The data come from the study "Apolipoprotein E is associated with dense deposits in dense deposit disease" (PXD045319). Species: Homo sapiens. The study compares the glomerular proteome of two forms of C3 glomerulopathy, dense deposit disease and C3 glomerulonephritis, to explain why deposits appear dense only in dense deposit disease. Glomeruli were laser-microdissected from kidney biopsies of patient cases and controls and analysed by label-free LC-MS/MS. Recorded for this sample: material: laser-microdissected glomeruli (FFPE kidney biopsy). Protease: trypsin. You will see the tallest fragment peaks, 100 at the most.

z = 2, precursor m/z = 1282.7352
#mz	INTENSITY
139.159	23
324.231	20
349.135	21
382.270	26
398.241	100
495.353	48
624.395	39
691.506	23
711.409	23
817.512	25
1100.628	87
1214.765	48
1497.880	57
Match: (myr)-GNLESAEGVPGEPPSVPLLLPPGK
Confidence: tentative
Labelled peaks: 398.241 y4 | 1214.765 y12 | 1497.880 y15 +PGE | 382.270 b2 +(myr)-GN | 495.353 b3 +L | 624.395 b4 +E | 817.512 y8-NH3 | 324.231 internal-PLL